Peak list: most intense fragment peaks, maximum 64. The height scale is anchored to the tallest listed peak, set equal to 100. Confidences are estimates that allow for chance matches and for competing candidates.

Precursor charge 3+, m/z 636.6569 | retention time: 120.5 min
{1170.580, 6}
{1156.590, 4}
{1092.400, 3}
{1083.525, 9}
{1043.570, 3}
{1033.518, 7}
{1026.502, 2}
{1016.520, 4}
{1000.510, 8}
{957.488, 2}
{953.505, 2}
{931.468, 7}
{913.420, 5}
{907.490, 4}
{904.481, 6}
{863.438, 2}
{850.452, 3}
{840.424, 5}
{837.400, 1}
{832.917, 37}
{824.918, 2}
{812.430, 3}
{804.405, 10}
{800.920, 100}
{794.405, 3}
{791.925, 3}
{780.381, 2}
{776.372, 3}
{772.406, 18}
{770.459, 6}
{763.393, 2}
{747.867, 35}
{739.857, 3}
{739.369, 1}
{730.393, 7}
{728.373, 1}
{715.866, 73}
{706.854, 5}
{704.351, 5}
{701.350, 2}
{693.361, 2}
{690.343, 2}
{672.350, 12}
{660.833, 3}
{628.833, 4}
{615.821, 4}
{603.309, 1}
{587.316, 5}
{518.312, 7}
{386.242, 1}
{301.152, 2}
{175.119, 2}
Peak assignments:
- 175.12: y1
- 518.31: y4
- 730.39: y6
- 587.32: y10²⁺
- 660.83: y11²⁺
- 704.35: y12²⁺
- 747.87: y13²⁺
- 804.41: y14²⁺
- 832.92: y15²⁺
- 301.15: b4
- 1000.51: y8-NH3
- 1156.59: y10-NH3
- 628.83: y11-CH4SO²⁺
- 672.35: y12-CH4SO²⁺
- 715.87: y13-CH4SO²⁺
- 772.41: y14-CH4SO²⁺
- 800.92: y15-CH4SO²⁺
Candidate: SGVGISSM[+15.9949]GVMRPDLVMR, 0.99
Modified residues: oxidation on M8; Elemental formula: C78H138N24O25S3; Precursor error: +3.2 ppm; Backbone bonds with an ion: 9 of 17; Measured neutral mass: 1906.949 Da

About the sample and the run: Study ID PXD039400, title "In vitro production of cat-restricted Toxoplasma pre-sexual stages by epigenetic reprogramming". The study covers Homo sapiens and Toxoplasma gondii RH. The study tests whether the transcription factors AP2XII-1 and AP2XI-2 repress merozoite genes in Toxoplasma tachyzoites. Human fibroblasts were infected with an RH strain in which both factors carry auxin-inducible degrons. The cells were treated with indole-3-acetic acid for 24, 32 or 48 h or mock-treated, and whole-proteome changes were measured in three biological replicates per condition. Recorded for this sample: strain: RH AP2XII-1 mAID / AP2XI-2 mAID; material: infected human foreskin fibroblast cells; genotype: AP2XII-1 and AP2XI-2 conditional double knockdown (auxin-inducible degron); treatment: indole-3-acetic acid (AP2 depletion); time: 48 h; medium: DMEM with 10% fetal bovine serum. The proteins were cleaved with trypsin. Spectrometer: Q Exactive HF.